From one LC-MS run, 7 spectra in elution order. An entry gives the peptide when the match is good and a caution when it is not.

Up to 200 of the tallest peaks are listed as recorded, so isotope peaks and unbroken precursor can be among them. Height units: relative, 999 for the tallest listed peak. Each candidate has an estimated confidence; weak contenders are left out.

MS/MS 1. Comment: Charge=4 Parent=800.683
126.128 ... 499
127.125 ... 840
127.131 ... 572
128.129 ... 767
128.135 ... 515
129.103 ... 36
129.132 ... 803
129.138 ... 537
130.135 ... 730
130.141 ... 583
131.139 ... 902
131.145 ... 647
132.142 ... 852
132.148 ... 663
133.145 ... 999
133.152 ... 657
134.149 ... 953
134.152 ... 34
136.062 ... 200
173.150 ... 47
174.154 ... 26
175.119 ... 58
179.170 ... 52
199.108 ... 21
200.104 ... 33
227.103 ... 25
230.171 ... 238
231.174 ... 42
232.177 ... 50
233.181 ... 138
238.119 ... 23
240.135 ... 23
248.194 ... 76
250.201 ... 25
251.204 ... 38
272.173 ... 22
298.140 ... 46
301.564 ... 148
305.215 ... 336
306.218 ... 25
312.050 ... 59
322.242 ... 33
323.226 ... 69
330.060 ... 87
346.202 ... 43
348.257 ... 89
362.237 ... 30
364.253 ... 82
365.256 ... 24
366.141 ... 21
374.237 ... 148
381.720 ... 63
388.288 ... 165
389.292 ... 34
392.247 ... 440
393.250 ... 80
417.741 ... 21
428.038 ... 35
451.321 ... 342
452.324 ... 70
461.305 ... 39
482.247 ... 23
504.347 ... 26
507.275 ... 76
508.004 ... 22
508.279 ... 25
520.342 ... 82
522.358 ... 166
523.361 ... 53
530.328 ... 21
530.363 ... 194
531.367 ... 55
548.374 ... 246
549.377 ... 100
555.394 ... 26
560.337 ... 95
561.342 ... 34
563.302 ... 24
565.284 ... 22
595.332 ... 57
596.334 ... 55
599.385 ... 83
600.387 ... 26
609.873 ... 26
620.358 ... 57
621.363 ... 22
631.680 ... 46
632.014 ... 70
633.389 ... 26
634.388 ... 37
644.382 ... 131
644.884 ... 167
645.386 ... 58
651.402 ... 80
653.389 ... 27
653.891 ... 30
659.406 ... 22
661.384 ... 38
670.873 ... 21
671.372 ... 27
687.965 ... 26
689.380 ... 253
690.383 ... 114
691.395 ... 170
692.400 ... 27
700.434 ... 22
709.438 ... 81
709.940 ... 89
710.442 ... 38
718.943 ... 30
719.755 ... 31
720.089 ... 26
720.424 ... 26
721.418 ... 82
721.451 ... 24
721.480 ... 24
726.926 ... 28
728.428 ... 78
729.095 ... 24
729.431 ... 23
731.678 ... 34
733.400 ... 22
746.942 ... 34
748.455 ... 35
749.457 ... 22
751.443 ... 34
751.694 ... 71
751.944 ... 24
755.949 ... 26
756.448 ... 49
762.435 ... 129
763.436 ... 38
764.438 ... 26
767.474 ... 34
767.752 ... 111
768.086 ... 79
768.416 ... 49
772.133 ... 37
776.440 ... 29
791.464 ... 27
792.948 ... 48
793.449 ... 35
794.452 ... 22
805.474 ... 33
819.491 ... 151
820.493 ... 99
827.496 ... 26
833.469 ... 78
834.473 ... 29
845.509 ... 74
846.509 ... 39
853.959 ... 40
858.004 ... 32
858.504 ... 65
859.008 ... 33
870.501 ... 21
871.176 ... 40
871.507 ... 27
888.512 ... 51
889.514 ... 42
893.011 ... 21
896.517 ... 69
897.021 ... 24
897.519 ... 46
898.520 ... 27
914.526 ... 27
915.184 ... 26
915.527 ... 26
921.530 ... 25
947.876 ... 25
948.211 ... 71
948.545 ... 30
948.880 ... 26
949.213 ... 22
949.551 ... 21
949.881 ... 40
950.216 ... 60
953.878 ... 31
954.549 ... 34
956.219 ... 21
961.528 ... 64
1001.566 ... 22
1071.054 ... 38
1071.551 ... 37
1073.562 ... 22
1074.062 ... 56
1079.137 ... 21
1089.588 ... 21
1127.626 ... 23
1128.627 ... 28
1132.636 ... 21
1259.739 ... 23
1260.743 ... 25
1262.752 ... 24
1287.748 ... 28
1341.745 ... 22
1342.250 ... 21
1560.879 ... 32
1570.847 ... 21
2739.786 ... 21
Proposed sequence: (+304.21)-SDIAAAQQSGMSLSN(+0.98)SK(+304.21)VMMTK(+304.21) via the M+1 peak
Confidence: uncertain
Not ruled out: (+304.21)-SDIAAAQQSGMSLSNSK(+304.21)VMMTK(+304.21) via the M+2 peak - outside chance; (+304.21)-SDIAAAQQ(+0.98)SGMSLSNSK(+304.21)VMMTK(+304.21) via the M+1 peak - outside chance
The 1 Da shift has two readings: isotope or deamidation.
Peak labels, assuming the first:
y1 451.321
b1 392.247
b2 507.275
b3 620.358
b4 691.395
b5 762.435
b6 833.469
b7 961.528
b8 1089.588
a1 364.253
a6 805.474
whole tag 305.215
reporter 126.128
reporter 127.125
reporter 127.131
reporter 128.129
reporter 128.135
reporter 129.132
reporter 129.138
reporter 130.135
reporter 130.141
reporter 131.139
reporter 131.145
reporter 132.142
reporter 132.148
reporter 133.145
reporter 133.152
reporter 134.149
reporter 134.152
whole tag isotope 306.218
a1 isotope 365.256
b1 isotope 393.250
y1 isotope 452.324
b2 isotope 508.279
b3 isotope 621.363
b4 isotope 692.400
b5 isotope 763.436
b5 2nd isotope 764.438
b6 isotope 834.473

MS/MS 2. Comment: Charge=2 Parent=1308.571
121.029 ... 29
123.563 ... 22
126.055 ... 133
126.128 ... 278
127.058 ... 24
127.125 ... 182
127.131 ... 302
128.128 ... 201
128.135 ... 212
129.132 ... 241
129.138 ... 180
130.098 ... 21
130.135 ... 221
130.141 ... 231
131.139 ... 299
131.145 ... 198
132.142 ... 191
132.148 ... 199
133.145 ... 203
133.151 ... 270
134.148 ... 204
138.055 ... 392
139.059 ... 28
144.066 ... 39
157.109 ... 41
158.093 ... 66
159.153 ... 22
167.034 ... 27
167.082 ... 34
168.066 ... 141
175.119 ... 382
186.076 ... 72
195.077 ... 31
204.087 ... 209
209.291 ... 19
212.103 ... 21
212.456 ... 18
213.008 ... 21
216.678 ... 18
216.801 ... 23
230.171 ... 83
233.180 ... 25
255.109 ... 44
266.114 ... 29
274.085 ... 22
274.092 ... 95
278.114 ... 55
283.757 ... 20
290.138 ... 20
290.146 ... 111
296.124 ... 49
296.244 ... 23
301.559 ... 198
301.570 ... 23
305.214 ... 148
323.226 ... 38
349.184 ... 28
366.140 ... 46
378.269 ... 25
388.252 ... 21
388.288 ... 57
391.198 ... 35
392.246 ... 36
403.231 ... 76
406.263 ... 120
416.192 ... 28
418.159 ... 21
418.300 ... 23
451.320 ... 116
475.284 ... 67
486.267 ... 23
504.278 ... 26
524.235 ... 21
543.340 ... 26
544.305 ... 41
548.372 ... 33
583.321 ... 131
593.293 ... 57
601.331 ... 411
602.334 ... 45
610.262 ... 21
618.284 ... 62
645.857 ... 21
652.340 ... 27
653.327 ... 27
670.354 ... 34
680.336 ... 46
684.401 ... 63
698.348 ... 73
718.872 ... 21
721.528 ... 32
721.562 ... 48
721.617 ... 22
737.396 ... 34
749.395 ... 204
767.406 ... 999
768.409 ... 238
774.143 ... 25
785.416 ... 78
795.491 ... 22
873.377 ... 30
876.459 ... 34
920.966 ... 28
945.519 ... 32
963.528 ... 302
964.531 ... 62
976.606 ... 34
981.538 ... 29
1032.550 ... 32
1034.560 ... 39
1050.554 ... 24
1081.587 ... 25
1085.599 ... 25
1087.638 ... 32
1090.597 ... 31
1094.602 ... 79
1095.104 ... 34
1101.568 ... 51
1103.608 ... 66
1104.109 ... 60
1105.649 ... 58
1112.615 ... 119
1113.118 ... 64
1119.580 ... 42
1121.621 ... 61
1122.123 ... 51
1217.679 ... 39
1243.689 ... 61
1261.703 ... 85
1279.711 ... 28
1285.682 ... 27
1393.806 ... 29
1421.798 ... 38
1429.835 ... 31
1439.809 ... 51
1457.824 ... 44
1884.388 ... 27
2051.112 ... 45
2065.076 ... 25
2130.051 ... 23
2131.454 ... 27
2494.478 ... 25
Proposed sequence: (+304.21)-TS(+79.97)S(+79.97)K(+304.21)ES(+79.97)SPVPS(+79.97)PTLDR
Confidence: uncertain
Not ruled out: (+304.21)-TS(+79.97)SK(+304.21)ES(+79.97)S(+79.97)PVPS(+79.97)PTLDR - outside chance; (+304.21)-TS(+79.97)S(+79.97)K(+304.21)ESS(+79.97)PVPS(+79.97)PTLDR - outside chance; (+304.21)-TSS(+79.97)K(+304.21)ES(+79.97)S(+79.97)PVPS(+79.97)PTLDR - outside chance
Same sequence; the site is what is uncertain.
Peak labels, assuming the first:
y1 175.119
y2 290.146
y3 403.231
y4 504.278
y5 601.331
b1 406.263
y1-H2O 157.109
y1-NH3 158.093
y4-H2O 486.267
y5-H2O 583.321
y6-H3PO4 670.354
y7-H3PO4 767.406
y9-H3PO4 963.528
y10-H3PO4 1050.554
b2-H3PO4 475.284
a1 378.269
whole tag 305.214
reporter 126.128
reporter 127.125
reporter 127.131
reporter 128.128
reporter 128.135
reporter 129.132
reporter 129.138
reporter 130.135
reporter 130.141
reporter 131.139
reporter 131.145
reporter 132.142
reporter 132.148
reporter 133.145
reporter 133.151
reporter 134.148
y5 isotope 602.334
y7-H3PO4 isotope 768.409
y9-H3PO4 isotope 964.531

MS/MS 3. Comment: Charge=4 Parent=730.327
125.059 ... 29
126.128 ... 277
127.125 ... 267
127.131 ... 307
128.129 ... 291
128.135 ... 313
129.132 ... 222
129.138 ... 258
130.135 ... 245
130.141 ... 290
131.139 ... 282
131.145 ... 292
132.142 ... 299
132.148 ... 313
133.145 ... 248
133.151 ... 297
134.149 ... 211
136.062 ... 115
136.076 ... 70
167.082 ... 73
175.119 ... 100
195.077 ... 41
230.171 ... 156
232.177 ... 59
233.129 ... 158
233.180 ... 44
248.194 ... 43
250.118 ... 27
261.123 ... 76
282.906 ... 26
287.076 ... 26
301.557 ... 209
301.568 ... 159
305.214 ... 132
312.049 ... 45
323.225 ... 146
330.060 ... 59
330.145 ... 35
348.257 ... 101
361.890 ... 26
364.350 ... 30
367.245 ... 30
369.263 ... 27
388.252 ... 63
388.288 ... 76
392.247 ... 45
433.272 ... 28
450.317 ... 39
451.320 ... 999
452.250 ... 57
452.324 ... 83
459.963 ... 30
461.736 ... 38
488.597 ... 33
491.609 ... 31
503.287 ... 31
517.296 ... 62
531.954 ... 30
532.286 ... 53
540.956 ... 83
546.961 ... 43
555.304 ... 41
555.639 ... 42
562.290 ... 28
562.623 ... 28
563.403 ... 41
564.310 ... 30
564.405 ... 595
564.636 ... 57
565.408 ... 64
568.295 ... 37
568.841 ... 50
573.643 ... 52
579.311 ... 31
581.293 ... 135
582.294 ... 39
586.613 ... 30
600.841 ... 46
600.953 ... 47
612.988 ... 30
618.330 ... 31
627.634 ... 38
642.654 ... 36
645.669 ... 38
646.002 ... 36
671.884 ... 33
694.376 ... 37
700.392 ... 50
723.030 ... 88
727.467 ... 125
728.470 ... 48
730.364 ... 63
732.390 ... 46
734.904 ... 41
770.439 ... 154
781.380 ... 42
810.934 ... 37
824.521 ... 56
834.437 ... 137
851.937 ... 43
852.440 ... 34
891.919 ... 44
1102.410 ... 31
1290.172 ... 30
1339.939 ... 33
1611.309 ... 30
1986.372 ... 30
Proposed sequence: (+304.21)-M(+15.99)ELGT(+79.97)PLRHS(+79.97)GS(+79.97)TS(+79.97)PYLK(+304.21)
Confidence: uncertain
Not ruled out: (+304.21)-M(+15.99)ELGT(+79.97)PLRHS(+79.97)GST(+79.97)S(+79.97)PYLK(+304.21) - outside chance; (+304.21)-M(+15.99)ELGT(+79.97)PLRHS(+79.97)GS(+79.97)T(+79.97)SPYLK(+304.21) - outside chance
Same sequence; the site is what is uncertain.
Peak labels, assuming the first:
y1 451.320
y2 564.405
y3 727.467
y4 824.521
b1 452.250
b2 581.293
b3 694.376
b2-CH4SO 517.296
b5-H3PO4 834.437
b8-H3PO4++ 600.841
b11-H3PO4++ 781.380
PLR internal 367.245
immonium Y 136.076
whole tag 305.214
reporter 126.128
reporter 127.125
reporter 127.131
reporter 128.129
reporter 128.135
reporter 129.132
reporter 129.138
reporter 130.135
reporter 130.141
reporter 131.139
reporter 131.145
reporter 132.142
reporter 132.148
reporter 133.145
reporter 133.151
reporter 134.149
y1 isotope 452.324
y2 isotope 565.408
b2 isotope 582.294
y3 isotope 728.470

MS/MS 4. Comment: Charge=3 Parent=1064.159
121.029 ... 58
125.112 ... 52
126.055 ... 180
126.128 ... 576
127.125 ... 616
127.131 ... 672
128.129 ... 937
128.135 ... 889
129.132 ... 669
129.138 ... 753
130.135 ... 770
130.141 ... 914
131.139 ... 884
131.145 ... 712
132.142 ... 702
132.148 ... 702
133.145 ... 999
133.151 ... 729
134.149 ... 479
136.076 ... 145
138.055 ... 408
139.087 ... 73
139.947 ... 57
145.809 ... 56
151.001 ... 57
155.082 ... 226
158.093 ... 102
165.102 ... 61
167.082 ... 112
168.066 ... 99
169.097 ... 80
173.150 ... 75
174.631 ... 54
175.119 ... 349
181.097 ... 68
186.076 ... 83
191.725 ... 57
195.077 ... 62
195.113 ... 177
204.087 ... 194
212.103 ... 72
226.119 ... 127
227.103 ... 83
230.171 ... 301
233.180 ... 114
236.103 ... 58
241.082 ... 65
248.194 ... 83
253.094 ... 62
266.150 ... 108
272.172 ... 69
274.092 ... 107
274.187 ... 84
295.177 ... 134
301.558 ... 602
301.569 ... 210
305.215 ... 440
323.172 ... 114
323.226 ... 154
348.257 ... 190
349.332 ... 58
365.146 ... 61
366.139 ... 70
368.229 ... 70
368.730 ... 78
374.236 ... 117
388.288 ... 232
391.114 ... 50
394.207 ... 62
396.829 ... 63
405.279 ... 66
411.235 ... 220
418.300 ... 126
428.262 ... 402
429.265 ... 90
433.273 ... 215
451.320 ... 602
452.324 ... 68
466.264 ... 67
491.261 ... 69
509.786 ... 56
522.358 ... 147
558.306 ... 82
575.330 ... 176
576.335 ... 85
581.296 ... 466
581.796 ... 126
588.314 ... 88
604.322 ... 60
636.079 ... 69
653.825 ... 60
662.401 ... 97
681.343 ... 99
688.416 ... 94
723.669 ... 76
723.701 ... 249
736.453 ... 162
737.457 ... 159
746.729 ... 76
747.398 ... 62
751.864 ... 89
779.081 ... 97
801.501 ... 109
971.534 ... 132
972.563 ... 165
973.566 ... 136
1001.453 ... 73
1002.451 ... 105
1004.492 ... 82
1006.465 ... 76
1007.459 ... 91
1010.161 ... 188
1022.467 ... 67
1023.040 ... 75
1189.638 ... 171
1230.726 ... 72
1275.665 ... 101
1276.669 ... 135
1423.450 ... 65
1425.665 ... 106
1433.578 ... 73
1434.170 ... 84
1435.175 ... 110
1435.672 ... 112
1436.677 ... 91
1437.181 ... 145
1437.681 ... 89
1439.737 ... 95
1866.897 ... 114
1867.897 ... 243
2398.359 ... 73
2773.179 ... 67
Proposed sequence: (+304.21)-QAS(+79.97)RESTDGSM(+15.99)NSYSSEGNLIFPGVR via the M+1 peak
Confidence: uncertain
Not ruled out: (+304.21)-QASRES(+79.97)TDGSM(+15.99)NSYSSEGNLIFPGVR via the M+1 peak - outside chance; (+304.21)-QASREST(+79.97)DGSM(+15.99)NSYSSEGNLIFPGVR via the M+1 peak - outside chance
Same sequence; the site is what is uncertain.
Peak labels, assuming the first:
y1 175.119
y2 274.187
y4 428.262
y5 575.330
y6 688.416
y7 801.501
y9 972.563
y12 1275.665
b1 433.273
y1-NH3 158.093
y4-NH3 411.235
y5-NH3 558.306
y18-CH4SO 1866.897
b8-H3PO4++ 581.296
a1 405.279
NSY internal 365.146
immonium Y 136.076
whole tag 305.215
reporter 126.128
reporter 127.125
reporter 127.131
reporter 128.129
reporter 128.135
reporter 129.132
reporter 129.138
reporter 130.135
reporter 130.141
reporter 131.139
reporter 131.145
reporter 132.142
reporter 132.148
reporter 133.145
reporter 133.151
reporter 134.149
y4 isotope 429.265
y5 isotope 576.335
b8-H3PO4++ isotope 581.796
y9 isotope 973.566
y12 isotope 1276.669
y18-CH4SO isotope 1867.897

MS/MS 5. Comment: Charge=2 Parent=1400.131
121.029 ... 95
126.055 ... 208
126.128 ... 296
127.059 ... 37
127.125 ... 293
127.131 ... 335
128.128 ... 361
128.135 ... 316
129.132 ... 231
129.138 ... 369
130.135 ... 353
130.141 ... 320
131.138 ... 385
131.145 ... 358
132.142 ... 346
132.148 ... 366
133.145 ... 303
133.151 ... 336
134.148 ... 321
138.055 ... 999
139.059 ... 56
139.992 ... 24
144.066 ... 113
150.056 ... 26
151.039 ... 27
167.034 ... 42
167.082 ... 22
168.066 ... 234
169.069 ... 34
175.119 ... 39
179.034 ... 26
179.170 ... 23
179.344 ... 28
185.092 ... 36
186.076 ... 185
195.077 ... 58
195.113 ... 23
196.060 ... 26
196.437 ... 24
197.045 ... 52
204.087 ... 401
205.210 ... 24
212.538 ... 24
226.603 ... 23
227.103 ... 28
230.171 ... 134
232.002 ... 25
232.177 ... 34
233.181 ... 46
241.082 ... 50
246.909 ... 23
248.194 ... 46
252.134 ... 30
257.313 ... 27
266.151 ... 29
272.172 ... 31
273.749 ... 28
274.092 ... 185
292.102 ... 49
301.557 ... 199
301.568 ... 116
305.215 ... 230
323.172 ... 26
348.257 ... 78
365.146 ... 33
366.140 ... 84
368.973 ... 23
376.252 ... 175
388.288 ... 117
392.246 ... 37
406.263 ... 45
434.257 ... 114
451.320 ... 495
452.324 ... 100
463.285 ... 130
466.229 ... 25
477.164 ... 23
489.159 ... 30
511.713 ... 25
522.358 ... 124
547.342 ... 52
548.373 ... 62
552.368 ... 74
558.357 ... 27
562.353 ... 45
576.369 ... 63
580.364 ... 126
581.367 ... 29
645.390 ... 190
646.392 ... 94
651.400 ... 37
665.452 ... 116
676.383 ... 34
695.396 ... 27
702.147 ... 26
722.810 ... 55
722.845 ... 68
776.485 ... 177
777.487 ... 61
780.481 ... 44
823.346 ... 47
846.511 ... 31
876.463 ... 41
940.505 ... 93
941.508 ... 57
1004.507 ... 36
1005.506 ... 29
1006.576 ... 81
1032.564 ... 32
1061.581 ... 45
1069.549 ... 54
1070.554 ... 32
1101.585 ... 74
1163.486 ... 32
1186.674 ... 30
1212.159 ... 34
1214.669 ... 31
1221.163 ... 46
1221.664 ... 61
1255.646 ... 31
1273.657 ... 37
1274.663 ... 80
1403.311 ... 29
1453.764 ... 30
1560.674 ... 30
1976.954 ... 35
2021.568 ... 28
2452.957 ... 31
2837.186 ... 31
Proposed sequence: (+304.21)-ELEAERS(+79.97)LM(+15.99)S(+79.97)S(+79.97)PEDLTK(+304.21)
Confidence: secure
Not ruled out: -
Peak labels:
y1 451.320
y2 552.368
y3 665.452
y4 780.481
y6 1006.576
b1 434.257
b2 547.342
b3 676.383
b5 876.463
b6 1032.564
b7-H3PO4 1101.585
b8-H3PO4 1214.669
a1 406.263
whole tag 305.215
reporter 126.128
reporter 127.125
reporter 127.131
reporter 128.128
reporter 128.135
reporter 129.132
reporter 129.138
reporter 130.135
reporter 130.141
reporter 131.138
reporter 131.145
reporter 132.142
reporter 132.148
reporter 133.145
reporter 133.151
reporter 134.148
y1 isotope 452.324

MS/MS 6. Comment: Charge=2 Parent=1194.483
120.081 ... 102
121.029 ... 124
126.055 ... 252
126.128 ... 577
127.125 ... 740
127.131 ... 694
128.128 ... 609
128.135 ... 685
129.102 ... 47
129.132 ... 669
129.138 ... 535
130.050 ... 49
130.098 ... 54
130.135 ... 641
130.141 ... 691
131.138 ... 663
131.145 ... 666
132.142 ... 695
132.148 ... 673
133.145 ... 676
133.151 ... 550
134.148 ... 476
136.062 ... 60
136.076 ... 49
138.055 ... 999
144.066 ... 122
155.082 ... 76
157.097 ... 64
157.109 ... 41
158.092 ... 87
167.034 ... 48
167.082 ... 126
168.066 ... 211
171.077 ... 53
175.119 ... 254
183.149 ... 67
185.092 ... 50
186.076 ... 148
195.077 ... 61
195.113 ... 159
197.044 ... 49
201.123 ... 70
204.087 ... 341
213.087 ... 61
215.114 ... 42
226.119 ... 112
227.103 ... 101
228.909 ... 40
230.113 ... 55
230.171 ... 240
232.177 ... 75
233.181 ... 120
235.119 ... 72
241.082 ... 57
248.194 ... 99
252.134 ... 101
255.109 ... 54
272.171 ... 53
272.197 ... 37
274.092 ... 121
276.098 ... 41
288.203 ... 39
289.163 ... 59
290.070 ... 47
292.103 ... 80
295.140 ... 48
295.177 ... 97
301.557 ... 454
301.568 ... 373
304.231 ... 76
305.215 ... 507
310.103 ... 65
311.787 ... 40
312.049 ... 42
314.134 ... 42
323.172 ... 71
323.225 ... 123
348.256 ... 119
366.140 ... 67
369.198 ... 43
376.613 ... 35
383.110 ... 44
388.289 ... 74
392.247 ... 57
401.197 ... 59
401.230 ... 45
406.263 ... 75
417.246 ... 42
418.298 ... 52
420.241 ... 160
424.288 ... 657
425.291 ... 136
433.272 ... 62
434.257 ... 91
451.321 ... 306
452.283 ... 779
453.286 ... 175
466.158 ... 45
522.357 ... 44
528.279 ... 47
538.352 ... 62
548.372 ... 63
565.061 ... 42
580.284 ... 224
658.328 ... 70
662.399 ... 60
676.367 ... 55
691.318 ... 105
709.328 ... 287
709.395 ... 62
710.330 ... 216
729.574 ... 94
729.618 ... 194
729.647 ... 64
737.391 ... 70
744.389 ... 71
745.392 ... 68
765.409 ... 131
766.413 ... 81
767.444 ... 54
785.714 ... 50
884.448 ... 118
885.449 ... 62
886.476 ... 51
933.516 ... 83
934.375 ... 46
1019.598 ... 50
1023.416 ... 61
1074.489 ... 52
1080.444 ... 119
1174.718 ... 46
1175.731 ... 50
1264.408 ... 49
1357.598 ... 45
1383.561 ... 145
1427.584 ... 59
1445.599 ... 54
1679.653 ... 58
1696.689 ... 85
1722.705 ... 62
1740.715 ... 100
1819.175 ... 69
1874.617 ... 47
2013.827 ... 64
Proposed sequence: (+304.21)-FPTDY(+79.97)AS(+79.97)TSEDEFGSNR via the M+1 peak
Confidence: outside chance
Not ruled out: (+304.21)-FPTDY(+79.97)AST(+79.97)SEDEFGSNR via the M+1 peak - outside chance; (+304.21)-FPTDY(+79.97)ASTS(+79.97)EDEFGSNR via the M+1 peak - outside chance; (+304.21)-FPTDYAS(+79.97)T(+79.97)SEDEFGSNR via the M+1 peak - outside chance
Same sequence; the site is what is uncertain.
Peak labels, assuming the first:
y1 175.119
y2 289.163
y5 580.284
y6 709.328
b1 452.283
b4 765.409
y1-H2O 157.109
y1-NH3 158.092
y6-H2O 691.318
a1 424.288
PTD internal 314.134
immonium F 120.081
immonium Y 136.076
whole tag 305.215
reporter 126.128
reporter 127.125
reporter 127.131
reporter 128.128
reporter 128.135
reporter 129.132
reporter 129.138
reporter 130.135
reporter 130.141
reporter 131.138
reporter 131.145
reporter 132.142
reporter 132.148
reporter 133.145
reporter 133.151
reporter 134.148
a1 isotope 425.291
b1 isotope 453.286
y6 isotope 710.330
b4 isotope 766.413

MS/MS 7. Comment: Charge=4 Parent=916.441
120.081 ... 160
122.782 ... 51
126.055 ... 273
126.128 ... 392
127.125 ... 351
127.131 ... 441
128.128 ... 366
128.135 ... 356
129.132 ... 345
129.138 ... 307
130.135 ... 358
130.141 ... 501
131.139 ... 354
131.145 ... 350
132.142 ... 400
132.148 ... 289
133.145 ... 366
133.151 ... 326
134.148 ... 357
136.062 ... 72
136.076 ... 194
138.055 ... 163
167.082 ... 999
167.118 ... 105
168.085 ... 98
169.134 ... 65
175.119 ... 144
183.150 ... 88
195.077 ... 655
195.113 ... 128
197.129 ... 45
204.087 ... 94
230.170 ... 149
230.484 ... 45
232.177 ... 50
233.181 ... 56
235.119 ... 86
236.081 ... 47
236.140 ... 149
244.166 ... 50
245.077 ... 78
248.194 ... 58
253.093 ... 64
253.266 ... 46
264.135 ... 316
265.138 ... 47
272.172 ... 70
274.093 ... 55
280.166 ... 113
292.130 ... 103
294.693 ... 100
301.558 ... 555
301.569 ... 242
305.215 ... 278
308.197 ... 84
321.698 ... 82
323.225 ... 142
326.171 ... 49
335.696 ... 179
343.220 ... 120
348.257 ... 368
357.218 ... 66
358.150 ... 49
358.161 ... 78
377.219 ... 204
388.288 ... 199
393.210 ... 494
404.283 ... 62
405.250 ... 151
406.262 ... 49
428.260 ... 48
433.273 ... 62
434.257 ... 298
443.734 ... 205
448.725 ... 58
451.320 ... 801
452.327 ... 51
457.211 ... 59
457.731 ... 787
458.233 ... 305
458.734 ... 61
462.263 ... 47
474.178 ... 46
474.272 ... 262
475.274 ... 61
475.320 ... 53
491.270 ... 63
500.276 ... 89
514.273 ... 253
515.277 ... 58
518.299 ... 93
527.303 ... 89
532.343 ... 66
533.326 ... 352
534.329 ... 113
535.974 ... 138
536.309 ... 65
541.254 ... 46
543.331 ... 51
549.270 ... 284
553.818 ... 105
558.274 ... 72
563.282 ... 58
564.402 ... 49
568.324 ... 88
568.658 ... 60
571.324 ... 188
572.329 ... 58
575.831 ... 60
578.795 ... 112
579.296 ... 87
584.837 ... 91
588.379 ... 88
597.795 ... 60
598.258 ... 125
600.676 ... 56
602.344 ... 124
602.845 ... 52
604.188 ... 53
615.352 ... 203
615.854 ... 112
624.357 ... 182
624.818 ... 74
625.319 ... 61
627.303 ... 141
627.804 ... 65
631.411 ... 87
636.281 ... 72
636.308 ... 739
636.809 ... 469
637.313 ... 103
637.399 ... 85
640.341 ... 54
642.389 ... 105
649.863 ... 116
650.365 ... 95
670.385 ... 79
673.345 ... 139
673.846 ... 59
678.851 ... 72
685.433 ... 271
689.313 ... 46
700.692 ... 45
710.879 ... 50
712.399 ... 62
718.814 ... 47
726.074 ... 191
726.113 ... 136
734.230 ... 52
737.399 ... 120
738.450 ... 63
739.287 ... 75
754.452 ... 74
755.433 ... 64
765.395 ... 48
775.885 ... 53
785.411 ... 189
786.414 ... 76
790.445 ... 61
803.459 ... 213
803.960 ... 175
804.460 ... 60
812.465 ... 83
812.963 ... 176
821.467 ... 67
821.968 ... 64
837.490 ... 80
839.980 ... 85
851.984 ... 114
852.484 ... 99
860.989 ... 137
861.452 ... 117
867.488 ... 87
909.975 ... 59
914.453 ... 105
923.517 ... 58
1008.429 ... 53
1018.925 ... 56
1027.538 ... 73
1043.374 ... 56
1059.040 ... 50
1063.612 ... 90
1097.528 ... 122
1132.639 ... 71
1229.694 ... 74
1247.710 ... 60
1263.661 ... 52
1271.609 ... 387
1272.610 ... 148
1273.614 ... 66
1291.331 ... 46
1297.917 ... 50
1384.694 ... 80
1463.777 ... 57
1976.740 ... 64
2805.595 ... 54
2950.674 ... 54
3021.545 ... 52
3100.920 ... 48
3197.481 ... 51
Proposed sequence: unidentified

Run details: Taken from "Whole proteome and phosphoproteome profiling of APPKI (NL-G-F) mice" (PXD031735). The sample comes from Mus musculus. Brain proteome and phosphoproteome of APP knock-in (NL-G-F) mice were profiled with TMT labelling and compared with wild type controls to understand molecular changes in amyloid pathology. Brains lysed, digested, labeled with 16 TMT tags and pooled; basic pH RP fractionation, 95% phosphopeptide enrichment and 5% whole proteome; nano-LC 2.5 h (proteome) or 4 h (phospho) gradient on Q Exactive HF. The enzyme used for digestion was trypsin. Instrument = Q Exactive HF; fragmentation = HCD.